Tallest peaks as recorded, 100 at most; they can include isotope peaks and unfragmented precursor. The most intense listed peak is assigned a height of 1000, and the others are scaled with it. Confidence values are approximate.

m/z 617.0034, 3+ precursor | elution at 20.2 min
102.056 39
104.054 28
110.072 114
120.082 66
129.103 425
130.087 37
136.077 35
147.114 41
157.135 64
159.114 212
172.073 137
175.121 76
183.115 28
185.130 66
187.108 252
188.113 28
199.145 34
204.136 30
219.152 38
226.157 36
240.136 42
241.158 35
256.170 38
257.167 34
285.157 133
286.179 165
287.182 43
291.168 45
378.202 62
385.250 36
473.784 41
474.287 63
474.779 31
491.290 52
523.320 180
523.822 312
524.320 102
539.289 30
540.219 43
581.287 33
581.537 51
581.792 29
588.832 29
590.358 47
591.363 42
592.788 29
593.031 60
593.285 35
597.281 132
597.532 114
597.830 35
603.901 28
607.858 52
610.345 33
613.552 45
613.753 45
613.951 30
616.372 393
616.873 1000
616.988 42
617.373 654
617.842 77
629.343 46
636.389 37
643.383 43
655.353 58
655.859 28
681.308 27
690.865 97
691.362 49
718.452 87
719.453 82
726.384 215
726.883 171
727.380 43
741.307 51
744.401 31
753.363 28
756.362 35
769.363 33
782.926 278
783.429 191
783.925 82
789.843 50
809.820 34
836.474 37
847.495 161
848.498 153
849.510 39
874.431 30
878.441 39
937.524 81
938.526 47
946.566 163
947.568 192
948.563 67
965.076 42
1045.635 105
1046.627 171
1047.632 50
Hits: {"NGIIAADEKTEAYLKGR": "very high"}
Mods: none
Formula: C80H133N23O27
Monoisotopic mass: 1847.9741 Da
Mass error: +7.7 ppm
Matched intensity: 20%
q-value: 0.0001
From protein: 3-isopropylmalate dehydratase large subunit (leuC, A0A8S0XXE3)
Location: 226-242
Neutral mass: 1847.988 Da
Order not fixed by the main ion series: N1-G2, A6-D7, E8-K9, E11-A12, Y13-G16
Labelled peaks:
782.93,y14++
726.38,y13++
783.43,y14++ isotope
726.88,y13++ isotope
172.07,b2
285.16,b3
690.87,y12++
783.93,y14++ 2nd isotope
937.52,y8
175.12,y1
655.35,b7
691.36,y12++ isotope
938.53,y8 isotope
727.38,y13++ 2nd isotope
102.06,imm E
836.47,y7
636.39,y5
136.08,imm Y
597.83,y10++
588.83,y10-H2O++

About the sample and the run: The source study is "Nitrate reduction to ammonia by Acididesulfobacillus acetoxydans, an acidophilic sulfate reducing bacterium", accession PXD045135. The sample is from Acididesulfobacillus acetoxydans. Sample conditions: strain: DSM 29876; material: cells; medium: anoxic basal medium with glycerol and yeast extract; time: mid-exponential phase; treatment: sulfate as electron acceptor (20 mM sulfate). Proteins were cut into peptides with trypsin. Fragmentation: HCD; instrument: Orbitrap Exploris 480.